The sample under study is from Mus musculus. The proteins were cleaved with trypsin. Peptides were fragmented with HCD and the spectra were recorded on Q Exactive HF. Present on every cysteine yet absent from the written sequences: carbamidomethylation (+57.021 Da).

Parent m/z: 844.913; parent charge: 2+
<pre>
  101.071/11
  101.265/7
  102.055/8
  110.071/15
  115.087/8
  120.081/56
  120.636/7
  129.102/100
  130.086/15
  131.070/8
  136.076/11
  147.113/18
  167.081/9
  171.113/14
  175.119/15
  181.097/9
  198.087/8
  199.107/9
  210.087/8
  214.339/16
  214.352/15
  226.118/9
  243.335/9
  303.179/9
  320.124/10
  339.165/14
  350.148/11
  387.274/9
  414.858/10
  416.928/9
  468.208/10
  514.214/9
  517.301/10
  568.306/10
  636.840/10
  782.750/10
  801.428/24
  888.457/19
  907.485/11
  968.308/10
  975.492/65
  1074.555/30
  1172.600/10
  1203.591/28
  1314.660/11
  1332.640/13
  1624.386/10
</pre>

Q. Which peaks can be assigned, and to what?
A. 175.119 -> y1 +R, 387.274 -> y3 +VL, 801.428 -> y7, 888.457 -> y8 +S, 975.492 -> y9 +S, 1074.555 -> y10 +V, 1203.591 -> y11 +E, 1332.640 -> y12 +E, 339.165 -> b4-H2O, 468.208 -> b5-H2O, 102.055 -> imm. E

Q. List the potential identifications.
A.
#1 TGPTEEVSSGPMEVLR, probability 0.99

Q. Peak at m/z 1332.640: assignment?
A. The signal at m/z 1332.640 is annotated y12: the last 12 residues (EEVSSGPMEVLR), charge 1+.

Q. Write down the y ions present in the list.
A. y1, y3, y7, y8, y9, y10, y11 and y12.

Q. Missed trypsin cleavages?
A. Count: 0.